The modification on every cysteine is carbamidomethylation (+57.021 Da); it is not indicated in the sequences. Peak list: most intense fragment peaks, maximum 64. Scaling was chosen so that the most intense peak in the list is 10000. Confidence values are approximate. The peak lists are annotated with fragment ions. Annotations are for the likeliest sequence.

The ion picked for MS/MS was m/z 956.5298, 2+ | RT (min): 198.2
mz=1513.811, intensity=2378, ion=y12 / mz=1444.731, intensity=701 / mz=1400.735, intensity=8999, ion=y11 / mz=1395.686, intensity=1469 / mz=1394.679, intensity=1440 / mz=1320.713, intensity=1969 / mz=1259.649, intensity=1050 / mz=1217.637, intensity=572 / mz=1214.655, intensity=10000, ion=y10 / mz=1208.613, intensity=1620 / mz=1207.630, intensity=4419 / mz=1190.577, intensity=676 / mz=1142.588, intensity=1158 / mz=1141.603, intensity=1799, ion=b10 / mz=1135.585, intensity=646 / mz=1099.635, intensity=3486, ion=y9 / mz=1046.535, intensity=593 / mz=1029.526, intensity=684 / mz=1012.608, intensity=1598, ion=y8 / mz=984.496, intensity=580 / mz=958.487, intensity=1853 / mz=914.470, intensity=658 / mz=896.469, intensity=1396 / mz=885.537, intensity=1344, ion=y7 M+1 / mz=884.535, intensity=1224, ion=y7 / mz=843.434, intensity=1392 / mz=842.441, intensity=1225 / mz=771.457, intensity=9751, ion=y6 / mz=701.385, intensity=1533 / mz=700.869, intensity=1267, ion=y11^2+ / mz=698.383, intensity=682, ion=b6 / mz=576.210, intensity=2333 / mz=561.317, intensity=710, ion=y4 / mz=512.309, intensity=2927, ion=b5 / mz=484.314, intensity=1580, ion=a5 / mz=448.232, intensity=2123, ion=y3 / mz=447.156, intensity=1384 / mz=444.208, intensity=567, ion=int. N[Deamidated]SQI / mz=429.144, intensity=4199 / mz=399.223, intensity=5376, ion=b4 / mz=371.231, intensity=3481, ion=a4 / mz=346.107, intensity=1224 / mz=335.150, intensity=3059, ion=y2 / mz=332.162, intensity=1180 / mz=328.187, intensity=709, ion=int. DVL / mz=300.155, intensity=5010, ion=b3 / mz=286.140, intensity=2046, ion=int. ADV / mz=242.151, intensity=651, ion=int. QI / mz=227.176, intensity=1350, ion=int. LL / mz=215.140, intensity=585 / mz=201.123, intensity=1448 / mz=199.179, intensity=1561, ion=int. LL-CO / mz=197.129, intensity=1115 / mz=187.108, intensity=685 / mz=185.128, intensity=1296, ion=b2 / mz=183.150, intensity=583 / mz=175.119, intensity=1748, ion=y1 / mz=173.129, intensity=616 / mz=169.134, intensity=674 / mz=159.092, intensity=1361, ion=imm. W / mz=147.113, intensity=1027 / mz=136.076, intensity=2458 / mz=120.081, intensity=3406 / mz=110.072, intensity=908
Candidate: LADVLWN[Deamidated]SQIPLLICR
Posterior probability: 90%
Lower-ranked matches: none
PTMs: deamidation on N7 | Theoretical neutral mass: 1911.0288 Da | Mass error: +8.5 ppm | Explained intensity: 61% | Bond coverage: 13 of 15 | Protein: NEDD8-activating enzyme E1 regulatory subunit (NAE1, Q13564) | Position in protein: 139-154 | Measured neutral mass: 1911.045 Da | Stretches of unproven order: L1-A2, P11-L12

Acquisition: The sample derives from Homo sapiens. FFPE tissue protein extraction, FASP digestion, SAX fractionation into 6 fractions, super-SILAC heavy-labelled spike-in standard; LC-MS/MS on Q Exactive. Sample conditions: material: prostate tissue, FFPE radical prostatectomy; extract: whole cell protein extract, FASP digest; method: super-SILAC spike-in, SAX fractionation, Q Exactive. The proteins were cleaved with trypsin. Fragmentation | HCD.